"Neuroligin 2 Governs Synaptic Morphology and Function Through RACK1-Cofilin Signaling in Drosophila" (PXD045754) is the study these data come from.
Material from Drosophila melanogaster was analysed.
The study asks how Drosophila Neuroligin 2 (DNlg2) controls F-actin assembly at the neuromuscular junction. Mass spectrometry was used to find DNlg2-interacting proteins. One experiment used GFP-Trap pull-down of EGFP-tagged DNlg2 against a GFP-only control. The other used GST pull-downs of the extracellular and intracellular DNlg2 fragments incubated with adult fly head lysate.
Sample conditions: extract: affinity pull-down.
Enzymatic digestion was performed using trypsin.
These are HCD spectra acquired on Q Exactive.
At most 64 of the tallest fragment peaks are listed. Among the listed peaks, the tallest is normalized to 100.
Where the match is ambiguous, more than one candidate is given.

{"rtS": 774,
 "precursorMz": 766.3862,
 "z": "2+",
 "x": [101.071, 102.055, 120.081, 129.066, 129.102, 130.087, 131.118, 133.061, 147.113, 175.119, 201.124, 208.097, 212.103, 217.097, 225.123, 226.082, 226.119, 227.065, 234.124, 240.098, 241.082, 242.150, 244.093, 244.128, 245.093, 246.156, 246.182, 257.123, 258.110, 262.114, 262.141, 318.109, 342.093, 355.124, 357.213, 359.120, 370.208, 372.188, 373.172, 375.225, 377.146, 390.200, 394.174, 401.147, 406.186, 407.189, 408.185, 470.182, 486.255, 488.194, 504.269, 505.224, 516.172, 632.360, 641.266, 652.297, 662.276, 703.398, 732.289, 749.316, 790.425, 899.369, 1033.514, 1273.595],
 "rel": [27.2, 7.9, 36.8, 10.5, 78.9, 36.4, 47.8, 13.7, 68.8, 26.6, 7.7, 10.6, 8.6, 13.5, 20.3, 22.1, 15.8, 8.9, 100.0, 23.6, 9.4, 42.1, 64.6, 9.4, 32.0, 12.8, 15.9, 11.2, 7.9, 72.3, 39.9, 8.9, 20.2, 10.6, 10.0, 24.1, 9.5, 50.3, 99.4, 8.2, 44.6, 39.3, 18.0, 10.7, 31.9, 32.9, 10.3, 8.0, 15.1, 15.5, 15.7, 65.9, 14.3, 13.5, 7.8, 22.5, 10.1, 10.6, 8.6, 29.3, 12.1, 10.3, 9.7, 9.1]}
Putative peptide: IQQENESAKEEVK (confidence 0.99)
Monoisotopic mass: 1530.7526 Da
Error: +3.4 ppm
Explained intensity: 26%
Bonds covered: 10 of 12
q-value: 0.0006
Taxon: Drosophila melanogaster
Measured neutral mass: 1530.758 Da
Fragment ions: 147.113: y1 | 246.182: y2 | 375.225: y3 | 504.269: y4 | 632.360: y5 | 703.398: y6 | 790.425: y7 | 1033.514: y9 | 242.150: b2 | 370.208: b3 | 129.102: y1-18 | 130.087: y1-17 | 357.213: y3-18 | 486.255: y4-18 | 1273.595: y11-17 | 225.123: b2-17 | 101.071: imm Q | 102.055: imm E